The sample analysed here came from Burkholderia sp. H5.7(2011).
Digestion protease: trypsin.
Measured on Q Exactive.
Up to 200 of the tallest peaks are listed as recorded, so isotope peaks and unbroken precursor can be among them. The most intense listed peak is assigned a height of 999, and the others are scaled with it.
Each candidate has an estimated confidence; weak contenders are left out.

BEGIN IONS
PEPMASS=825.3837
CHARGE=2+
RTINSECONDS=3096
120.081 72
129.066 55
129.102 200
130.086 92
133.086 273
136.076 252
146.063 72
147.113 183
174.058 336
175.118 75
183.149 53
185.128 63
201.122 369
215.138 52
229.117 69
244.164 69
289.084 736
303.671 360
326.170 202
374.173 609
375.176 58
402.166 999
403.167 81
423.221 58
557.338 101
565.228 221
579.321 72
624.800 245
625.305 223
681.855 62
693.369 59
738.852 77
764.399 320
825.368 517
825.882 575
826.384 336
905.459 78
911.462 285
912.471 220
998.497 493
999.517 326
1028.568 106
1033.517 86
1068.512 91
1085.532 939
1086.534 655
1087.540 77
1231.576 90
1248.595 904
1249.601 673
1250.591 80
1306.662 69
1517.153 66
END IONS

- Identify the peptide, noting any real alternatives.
  [Acetyl]-MDIYSSFANRFEK
Confidence: 99%
Not ruled out: nothing close

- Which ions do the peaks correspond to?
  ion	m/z
Imm-F	120.081
y1-18	129.102
y1-17	130.086
Imm-Y	136.076
a1	146.063
y1	147.113
b1	174.058
internal DI-28	201.122
internal DI	229.117
b2	289.084
a3	374.173
a3 isotope	375.176
b3	402.166
b3 isotope	403.167
y3	423.221
b4	565.228
y4	579.321
y10^2	624.800
y10^2 isotope	625.305
y5	693.369
y12^2	738.852
y6	764.399
y7	911.462
y7 isotope	912.471
y8	998.497
y9-17	1068.512
y9	1085.532
y9 isotope	1086.534
y9 2nd isotope	1087.540
y10-17	1231.576
y10	1248.595
y10 isotope	1249.601

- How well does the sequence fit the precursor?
  Compared with the calculated m/z (825.3850), the error amounts to -1.6 ppm.

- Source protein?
  Serine/threonine protein kinase (VL15_05485, A0A0J5XAZ1, Burkholderia cepacia), residues 1 to 13; the same sequence is also encoded elsewhere (other genes: 6).